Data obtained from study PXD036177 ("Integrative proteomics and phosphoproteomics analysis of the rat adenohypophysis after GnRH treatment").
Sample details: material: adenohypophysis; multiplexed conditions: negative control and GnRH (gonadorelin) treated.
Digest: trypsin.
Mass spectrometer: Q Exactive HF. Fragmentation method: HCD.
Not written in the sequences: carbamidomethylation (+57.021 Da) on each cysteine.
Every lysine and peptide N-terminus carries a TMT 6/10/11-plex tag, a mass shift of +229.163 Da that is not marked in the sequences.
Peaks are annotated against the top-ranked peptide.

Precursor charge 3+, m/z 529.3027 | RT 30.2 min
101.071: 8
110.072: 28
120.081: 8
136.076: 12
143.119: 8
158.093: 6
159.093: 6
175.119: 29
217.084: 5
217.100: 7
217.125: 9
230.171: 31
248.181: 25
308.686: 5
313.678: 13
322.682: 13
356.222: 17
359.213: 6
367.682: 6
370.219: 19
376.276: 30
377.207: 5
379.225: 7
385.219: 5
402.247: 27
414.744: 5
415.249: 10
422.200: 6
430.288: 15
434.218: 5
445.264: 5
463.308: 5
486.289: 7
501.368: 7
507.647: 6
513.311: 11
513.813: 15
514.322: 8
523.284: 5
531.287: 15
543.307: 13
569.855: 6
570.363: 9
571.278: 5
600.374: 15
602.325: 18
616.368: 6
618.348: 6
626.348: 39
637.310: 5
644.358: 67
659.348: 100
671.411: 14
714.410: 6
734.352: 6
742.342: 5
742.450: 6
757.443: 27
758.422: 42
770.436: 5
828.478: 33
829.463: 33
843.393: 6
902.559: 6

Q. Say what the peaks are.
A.
659.348 → y7
644.358 → b5
758.422 → y8
626.348 → b5-H2O
828.478 → b7
230.171 → whole tag
175.119 → y1
757.443 → b6
402.247 → y4
602.325 → y6
531.287 → y5
543.307 → b4
415.249 → b2
101.071 → Imm-Q
486.289 → b3
158.093 → y1-NH3
385.219 → y4-NH3

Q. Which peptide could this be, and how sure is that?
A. {"GQAGTLAVGAEGGLR": "very strong, 99%"}